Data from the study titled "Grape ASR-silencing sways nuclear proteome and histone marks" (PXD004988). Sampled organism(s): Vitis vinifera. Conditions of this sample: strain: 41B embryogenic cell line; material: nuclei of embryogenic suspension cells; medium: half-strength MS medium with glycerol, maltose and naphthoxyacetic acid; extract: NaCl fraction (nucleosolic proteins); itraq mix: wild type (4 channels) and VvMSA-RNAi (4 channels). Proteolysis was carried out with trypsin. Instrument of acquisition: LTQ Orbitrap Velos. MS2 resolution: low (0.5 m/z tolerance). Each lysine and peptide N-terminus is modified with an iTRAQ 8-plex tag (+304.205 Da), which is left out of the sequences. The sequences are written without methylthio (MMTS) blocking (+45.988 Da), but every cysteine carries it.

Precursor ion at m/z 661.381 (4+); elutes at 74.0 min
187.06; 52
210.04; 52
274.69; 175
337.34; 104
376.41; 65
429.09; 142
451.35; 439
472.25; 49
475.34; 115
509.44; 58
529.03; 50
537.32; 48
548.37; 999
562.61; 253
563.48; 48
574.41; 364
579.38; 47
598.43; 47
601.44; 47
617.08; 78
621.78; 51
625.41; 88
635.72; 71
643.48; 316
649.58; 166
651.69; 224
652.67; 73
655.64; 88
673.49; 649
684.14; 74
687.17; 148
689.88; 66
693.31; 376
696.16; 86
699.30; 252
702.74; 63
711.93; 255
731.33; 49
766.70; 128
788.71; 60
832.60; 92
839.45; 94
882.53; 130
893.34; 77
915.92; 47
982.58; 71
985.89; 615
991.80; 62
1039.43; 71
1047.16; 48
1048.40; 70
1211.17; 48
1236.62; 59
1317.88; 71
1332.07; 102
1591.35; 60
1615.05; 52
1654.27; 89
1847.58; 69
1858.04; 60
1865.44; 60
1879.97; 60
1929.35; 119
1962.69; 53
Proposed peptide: IGVVPSTDQTTLFFGNLPK (confidence 90%)
Modifications: only the fixed ones
Calculated monoisotopic mass: 2641.4941 Da
Bond coverage: 9 of 18
Fragment matches:
y1	451.35
y2	548.37
y2²⁺	274.69
y15²⁺	985.89
b2	475.34
b3	574.41
b4	673.49
b4²⁺	337.34
b8²⁺	537.32
b9²⁺	601.44
b10²⁺	651.69
b16²⁺	991.80
y3-H2O	643.48
b6-H2O	839.45
b11-H2O²⁺	693.31
b16-H2O²⁺	982.58
y5 or b13²⁺	832.60